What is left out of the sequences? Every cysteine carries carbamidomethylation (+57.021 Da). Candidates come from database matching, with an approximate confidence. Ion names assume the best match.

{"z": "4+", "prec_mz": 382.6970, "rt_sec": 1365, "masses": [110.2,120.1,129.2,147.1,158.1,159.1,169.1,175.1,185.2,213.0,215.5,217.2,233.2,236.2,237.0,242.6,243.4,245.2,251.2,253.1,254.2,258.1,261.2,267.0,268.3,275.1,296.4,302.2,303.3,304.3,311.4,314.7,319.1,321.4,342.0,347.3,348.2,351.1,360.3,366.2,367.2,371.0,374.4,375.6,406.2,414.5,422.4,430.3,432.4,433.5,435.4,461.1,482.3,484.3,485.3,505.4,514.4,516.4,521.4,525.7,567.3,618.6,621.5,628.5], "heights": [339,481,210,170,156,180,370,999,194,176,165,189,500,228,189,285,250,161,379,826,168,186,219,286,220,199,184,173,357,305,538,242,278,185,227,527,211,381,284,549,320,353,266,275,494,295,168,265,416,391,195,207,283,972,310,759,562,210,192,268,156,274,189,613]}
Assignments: 175.1 is y1, 347.3 is y3, 484.3 is y4, 621.5 is y5, 375.6 is y6++, 432.4 is y7++, 366.2 is b3, 110.2 is immonium H, 485.3 is y4 isotope
Peptide candidates:
- IDHLSVIEHHGDR, very strong
Monoisotopic mass: 1526.7590 Da | Precursor error: -0.1 ppm | From protein: tRNA pseudouridine synthase B (truB, A0A2N9AQS3) | Location: 209-221 | Taxon: Methylorubrum extorquens | Order not shown by the fragments: I1-H3, L4-V6, G11-D12

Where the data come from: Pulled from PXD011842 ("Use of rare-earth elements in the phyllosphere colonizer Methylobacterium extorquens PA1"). Species: Methylorubrum extorquens PA1. Experimental condition: strain: PA1; material: bacterial cells. Protein cleavage by trypsin. For these measurements the instrument was Orbitrap Fusion and fragmentation was done by HCD. The fragment scans are low resolution (about ±0.5 m/z).